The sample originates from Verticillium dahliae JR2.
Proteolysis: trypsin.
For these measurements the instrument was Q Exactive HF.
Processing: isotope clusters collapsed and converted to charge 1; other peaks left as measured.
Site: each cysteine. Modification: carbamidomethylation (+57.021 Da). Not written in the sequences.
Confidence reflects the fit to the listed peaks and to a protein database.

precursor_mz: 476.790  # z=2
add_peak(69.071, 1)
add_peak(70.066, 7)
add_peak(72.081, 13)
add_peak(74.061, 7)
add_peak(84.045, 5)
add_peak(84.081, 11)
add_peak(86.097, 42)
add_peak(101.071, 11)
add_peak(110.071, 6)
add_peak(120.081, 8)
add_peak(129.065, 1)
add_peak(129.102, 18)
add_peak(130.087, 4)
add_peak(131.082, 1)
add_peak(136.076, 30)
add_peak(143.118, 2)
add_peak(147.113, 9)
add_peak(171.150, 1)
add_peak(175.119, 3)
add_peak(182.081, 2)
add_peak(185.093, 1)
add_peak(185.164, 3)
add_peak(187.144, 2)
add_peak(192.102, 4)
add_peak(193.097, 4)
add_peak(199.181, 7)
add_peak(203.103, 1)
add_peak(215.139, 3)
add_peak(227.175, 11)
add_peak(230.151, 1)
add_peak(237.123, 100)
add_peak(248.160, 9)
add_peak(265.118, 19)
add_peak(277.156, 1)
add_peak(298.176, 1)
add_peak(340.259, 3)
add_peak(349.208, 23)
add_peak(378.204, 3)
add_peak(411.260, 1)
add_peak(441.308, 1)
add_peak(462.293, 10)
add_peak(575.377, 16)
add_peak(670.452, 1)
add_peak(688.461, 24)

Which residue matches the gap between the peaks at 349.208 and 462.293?
A gap of 113.085 fits leucine or isoleucine (L/I), residue mass 113.084.

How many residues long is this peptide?
8 residues in total.

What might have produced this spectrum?
TYLLITTK
Reliability: firm

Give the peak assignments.
74.061,a1
84.081,imm K-17
86.097,imm L/I
129.102,y1-18
130.087,y1-17
136.076,imm Y
147.113,y1
185.093,internal TT-18
187.144,internal IT-28
199.181,internal LL-28
203.103,internal TT
215.139,internal IT
227.175,internal LL
230.151,y2-18
237.123,a2
248.160,y2
265.118,b2
277.156,internal YL
340.259,internal LLI
349.208,y3
378.204,b3
441.308,internal LLIT
462.293,y4
575.377,y5
670.452,y6-18
688.461,y6